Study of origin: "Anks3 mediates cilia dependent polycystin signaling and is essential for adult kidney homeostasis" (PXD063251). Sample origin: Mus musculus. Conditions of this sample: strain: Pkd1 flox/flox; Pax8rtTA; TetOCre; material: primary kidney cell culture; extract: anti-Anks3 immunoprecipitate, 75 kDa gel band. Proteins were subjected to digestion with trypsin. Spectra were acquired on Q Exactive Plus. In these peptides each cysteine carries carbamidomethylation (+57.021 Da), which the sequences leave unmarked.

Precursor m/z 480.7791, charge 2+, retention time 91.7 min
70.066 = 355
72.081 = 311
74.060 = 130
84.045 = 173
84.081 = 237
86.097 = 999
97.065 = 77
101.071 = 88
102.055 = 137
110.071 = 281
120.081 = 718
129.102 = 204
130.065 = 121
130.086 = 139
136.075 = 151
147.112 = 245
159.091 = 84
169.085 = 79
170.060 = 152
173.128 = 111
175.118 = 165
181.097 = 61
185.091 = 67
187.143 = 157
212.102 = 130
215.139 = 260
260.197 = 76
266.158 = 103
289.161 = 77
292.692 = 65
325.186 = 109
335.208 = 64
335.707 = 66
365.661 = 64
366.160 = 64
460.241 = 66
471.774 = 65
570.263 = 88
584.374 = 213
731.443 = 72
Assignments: P immonium at 70.066, T immonium at 74.060, Q-NH3 immonium at 84.045, K-NH3 immonium at 84.081, L/I immonium at 86.097, a(1) at 101.071, F immonium at 120.081, y(1)-H2O at 129.102, y(1)-NH3 at 130.086, y(1) at 147.112, b(2)-H2O at 212.102, y(2) at 260.197, y(5)²⁺ at 292.692, int(PNI) at 325.186, precursor-H2O²⁺ at 471.774, b(5)-H2O at 570.263, y(5) at 584.374, y(6) at 731.443
Putative peptide: QTFPNILK (very high)
Modified residues: none; Elemental formula: C45H73N11O12; Monoisotopic mass: 959.5440 Da; Matched intensity: 60%; Cleavages seen: 4 of 7; Protein: Pleckstrin homology domain-containing family M member 3 (Plekhm3, Q8BM47); Organism: Mus musculus; Order not fixed by the main ion series: Q1-T2, P4-I6